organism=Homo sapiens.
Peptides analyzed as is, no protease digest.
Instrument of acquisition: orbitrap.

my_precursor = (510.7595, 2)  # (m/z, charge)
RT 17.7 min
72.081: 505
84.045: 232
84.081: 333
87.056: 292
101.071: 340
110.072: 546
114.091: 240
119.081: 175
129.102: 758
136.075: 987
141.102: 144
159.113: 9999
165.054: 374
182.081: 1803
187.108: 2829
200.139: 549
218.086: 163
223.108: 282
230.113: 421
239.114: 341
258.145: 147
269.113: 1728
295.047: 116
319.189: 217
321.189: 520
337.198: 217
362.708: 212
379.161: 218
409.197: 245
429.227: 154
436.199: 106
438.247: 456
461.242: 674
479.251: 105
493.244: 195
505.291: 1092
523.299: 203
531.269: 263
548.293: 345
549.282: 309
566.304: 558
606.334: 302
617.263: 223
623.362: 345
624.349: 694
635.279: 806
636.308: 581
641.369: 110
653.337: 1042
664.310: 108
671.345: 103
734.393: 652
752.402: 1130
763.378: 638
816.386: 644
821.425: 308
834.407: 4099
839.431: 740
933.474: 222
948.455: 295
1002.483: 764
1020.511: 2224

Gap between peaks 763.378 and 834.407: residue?
A residue mass of 71.037, that of alanine (A), matches the observed gap of 71.029.

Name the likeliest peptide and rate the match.
1) SVAKHTQSY (prob. 99%)

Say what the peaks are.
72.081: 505 imm(V)
84.045: 232 imm(Q-NH3)
84.081: 333 imm(K-NH3)
87.056: 292 unassigned
101.071: 340 imm(Q)
110.072: 546 imm(H)
114.091: 240 unassigned
119.081: 175 unassigned
129.102: 758 unassigned
136.075: 987 imm(Y)
141.102: 144 unassigned
159.113: 9999 a2
165.054: 374 unassigned
182.081: 1803 y1
187.108: 2829 b2
200.139: 549 int AK
218.086: 163 unassigned
223.108: 282 unassigned
230.113: 421 int TQ
239.114: 341 int HT
258.145: 147 b3
269.113: 1728 y2
295.047: 116 unassigned
319.189: 217 unassigned
321.189: 520 unassigned
337.198: 217 int AKH
362.708: 212 unassigned
379.161: 218 y3-H2O
409.197: 245 y7-NH3++
429.227: 154 unassigned
436.199: 106 unassigned
438.247: 456 int AKHT
461.242: 674 unassigned
479.251: 105 unassigned
493.244: 195 unassigned
505.291: 1092 b5-H2O
523.299: 203 b5
531.269: 263 unassigned
548.293: 345 unassigned
549.282: 309 unassigned
566.304: 558 unassigned
606.334: 302 b6-H2O
617.263: 223 y5-H2O
623.362: 345 unassigned
624.349: 694 b6
635.279: 806 y5
636.308: 581 unassigned
641.369: 110 unassigned
653.337: 1042 unassigned
664.310: 108 unassigned
671.345: 103 unassigned
734.393: 652 b7-H2O
752.402: 1130 b7
763.378: 638 y6
816.386: 644 y7-H2O
821.425: 308 b8-H2O
834.407: 4099 y7
839.431: 740 b8
933.474: 222 y8
948.455: 295 unassigned
1002.483: 764 unassigned
1020.511: 2224 p

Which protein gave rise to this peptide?
Transient receptor potential cation channel subfamily M member 1 (TRPM1, Q7Z4N2), residues 43 to 51.

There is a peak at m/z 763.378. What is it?
Ion: y6. m/z: 763.378. Corresponds to the last 6 residues (KHTQSY), charge 1+.